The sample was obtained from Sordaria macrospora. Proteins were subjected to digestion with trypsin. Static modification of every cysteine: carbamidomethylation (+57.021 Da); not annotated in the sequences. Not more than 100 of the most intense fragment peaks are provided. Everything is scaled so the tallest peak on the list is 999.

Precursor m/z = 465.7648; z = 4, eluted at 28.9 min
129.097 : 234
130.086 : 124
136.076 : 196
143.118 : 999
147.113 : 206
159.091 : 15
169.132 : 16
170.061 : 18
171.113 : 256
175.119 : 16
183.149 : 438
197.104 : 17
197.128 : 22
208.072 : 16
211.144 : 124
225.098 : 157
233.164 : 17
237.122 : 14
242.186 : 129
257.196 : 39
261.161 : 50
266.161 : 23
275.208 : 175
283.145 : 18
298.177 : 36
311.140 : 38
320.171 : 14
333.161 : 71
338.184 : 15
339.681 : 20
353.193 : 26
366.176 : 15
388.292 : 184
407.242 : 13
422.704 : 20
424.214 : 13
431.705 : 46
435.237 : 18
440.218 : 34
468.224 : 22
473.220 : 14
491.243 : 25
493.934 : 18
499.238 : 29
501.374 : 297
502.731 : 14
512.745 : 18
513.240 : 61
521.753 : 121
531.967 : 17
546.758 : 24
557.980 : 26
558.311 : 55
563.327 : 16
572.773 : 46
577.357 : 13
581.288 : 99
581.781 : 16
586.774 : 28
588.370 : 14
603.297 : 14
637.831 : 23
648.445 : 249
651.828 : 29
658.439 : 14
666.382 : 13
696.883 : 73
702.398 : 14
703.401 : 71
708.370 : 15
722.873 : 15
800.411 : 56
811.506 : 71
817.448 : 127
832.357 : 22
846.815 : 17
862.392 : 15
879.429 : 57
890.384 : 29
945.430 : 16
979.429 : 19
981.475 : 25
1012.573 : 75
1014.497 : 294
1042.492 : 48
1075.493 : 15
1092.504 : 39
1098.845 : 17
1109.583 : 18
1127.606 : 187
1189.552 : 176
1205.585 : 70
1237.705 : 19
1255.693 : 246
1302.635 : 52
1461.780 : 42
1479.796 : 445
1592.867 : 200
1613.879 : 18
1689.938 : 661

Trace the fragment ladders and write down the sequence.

Converting the precursor at m/z 465.7648 (4+) to neutral mass gives 1859.030 Da.

y ladder as read from the C-terminus, with water plus a proton (19.018) as the base:
y1 147.113: +128.095 = K
y2 275.208: +128.095 = K
y3 388.292: +113.084 = L/I
y4 501.374: +113.082 = L/I
y5 648.445: +147.071 = F
y6 811.506: +163.061 = Y
y8 1012.573: +201.067 = possibly N + S
y9 1127.606: +115.033 = D
y10 1255.693: +128.087 = K
y12 1479.796: +224.103 = possibly H + S
y13 1592.867: +113.071 = L/I
y14 1689.938: +97.071 = P
Difference between MH+ and the last y ion: 170.10 = possibly A + V, or G + L/I

Putting the steps together: [170.10]PL[224.103]KD[201.067]YFLLKK. This is not a full sequence. I and L are not distinguished.

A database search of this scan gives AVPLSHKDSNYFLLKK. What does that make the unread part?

170.10 Da is AV, whose residues add up to 170.106.
224.103 Da is SH, whose residues add up to 224.091.
201.067 Da is SN, whose residues add up to 201.075.
The peptide's calculated mass is 1859.031 Da.

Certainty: 99%
Matched peaks:
- y1-NH3, 130.086
- Y immonium, 136.076
- a2, 143.118
- y1, 147.113
- int(VP-CO), 169.132
- b2, 171.113
- int(PL-CO), 183.149
- int(SH-CO), 197.104
- int(VP), 197.128
- int(PL), 211.144
- int(SH), 225.098
- int(FL-CO), 233.164
- int(LK), 242.186
- y2-H2O, 257.196
- int(FL), 261.161
- int(HK), 266.161
- y2, 275.208
- int(YF-CO), 283.145
- int(PLS), 298.177
- int(YF), 311.140
- int(LSH-H2O), 320.171
- int(LSH), 338.184
- int(SHK), 353.193
- y3, 388.292
- int(PLSH), 435.237
- y12³⁺, 493.934
- y4, 501.374
- int(PLSHK), 563.327
- y5, 648.445
- y11²⁺, 696.883
- y6, 811.506
- y8, 1012.573
- y9-H2O, 1109.583
- y9, 1127.606
- y10-H2O, 1237.705
- y10, 1255.693
- y12-H2O, 1461.780
- y12, 1479.796
- y13, 1592.867
- y14, 1689.938